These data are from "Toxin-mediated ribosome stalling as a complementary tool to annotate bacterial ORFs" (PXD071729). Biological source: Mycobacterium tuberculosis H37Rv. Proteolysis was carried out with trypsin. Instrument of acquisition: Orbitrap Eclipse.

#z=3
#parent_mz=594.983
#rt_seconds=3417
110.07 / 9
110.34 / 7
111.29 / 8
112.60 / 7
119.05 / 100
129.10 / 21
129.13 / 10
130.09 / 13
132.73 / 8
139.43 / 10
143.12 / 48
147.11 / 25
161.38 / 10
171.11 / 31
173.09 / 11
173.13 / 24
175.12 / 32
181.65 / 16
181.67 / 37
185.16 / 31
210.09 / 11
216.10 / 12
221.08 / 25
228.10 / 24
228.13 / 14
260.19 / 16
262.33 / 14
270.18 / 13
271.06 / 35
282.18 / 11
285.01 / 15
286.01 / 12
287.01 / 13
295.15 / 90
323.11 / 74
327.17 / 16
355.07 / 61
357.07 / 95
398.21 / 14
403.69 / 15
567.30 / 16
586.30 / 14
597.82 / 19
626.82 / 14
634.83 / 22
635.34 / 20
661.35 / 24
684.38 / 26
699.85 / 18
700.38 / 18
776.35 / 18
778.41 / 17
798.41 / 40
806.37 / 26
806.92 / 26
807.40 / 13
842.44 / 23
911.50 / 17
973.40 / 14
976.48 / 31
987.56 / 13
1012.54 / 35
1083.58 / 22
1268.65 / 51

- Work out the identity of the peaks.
  147.11 -> y1; 260.19 -> y2; 661.35 -> y6; 798.41 -> y7; 911.50 -> y8; 1012.54 -> y9; 1083.58 -> y10; 1268.65 -> y12; 634.83 -> y12²⁺; 778.41 -> y15²⁺; 806.92 -> y16²⁺; 842.44 -> y17²⁺; 171.11 -> b2; 228.13 -> b3; 129.10 -> y1-H2O; 130.09 -> y1-NH3; 597.82 -> y11-NH3²⁺; 398.21 -> b5-H2O; 143.12 -> a2; 216.10 -> int. AGS; 110.07 -> Imm-H

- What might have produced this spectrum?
  VAGSTVGQATLHNASEIK
Posterior probability: 99%

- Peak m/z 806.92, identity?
  m/z 806.92 is y16²⁺: the last 16 residues (GSTVGQATLHNASEIK), charge 2+.

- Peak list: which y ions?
  y1, y2, y6, y7, y8, y9, y10, y12, y15, y16 and y17.